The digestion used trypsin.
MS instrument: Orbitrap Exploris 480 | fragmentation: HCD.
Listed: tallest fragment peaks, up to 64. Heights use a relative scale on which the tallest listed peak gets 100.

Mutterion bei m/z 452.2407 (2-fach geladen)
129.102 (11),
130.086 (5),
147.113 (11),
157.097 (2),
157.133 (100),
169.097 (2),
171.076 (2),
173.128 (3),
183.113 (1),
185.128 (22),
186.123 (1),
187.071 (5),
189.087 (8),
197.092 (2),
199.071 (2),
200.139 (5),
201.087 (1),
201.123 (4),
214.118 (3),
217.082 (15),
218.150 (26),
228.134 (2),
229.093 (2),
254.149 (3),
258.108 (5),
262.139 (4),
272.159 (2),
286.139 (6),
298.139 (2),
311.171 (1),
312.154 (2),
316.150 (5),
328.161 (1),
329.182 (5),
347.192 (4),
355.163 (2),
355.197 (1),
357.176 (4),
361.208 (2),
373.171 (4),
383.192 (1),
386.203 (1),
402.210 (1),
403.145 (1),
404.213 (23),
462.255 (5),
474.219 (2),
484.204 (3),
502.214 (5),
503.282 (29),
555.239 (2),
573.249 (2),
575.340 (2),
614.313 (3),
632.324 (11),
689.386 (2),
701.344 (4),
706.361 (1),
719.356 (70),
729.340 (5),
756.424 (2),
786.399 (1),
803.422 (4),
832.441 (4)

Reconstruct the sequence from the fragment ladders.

In neutral form, the 2+ precursor at m/z 452.2407 has a mass of 902.467 Da.

For the y series, read from the C-terminus and start from water plus a proton (19.018):
y1 147.113: +128.095 = K
y2 218.150: +71.037 = A
y3 347.192: +129.042 = E
y4 404.213: +57.021 = G
y5 503.282: +99.069 = V
y6 632.324: +129.042 = E
y7 719.356: +87.032 = S
y8 832.441: +113.085 = L/I
Going from the last y ion to the whole peptide (MH+): 71.03 = A

b ions in order from the N-terminus, measured from a proton (1.007):
b2 185.128: +184.121 = a gap consistent with A + L/I
b3 272.159: +87.031 = S

The peptide ALSEVGEAK is the match, with a theoretical mass of 902.471 Da. Caveat: nothing in these steps tells L from I.

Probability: 99%
Annotated peaks: 147.113 is y1; 218.150 is y2; 347.192 is y3; 404.213 is y4; 503.282 is y5; 632.324 is y6; 719.356 is y7; 832.441 is y8; 185.128 is b2; 272.159 is b3; 129.102 is y1-H2O; 130.086 is y1-NH3; 200.139 is y2-H2O; 201.123 is y2-NH3; 329.182 is y3-H2O; 386.203 is y4-H2O; 614.313 is y6-H2O; 701.344 is y7-H2O; 254.149 is b3-H2O; 383.192 is b4-H2O; 157.133 is a2; 157.097 is int VG; 187.071 is int GE; 189.087 is int SE-CO; 199.071 is int SE-H2O; 201.087 is int EA; 217.082 is int SE; 258.108 is int GEA; 286.139 is int EVG; 298.139 is int SEV-H2O; 316.150 is int SEV; 357.176 is int VGEA; 373.171 is int SEVG
Probably mixed in: VNNITVDK/2 at m/z 451.75, with 214.118 is b2; 262.139 is y2; 328.161 is b3; 361.208 is y3; 462.255 is y4; 575.340 is y5; 689.386 is y6; 803.422 is y7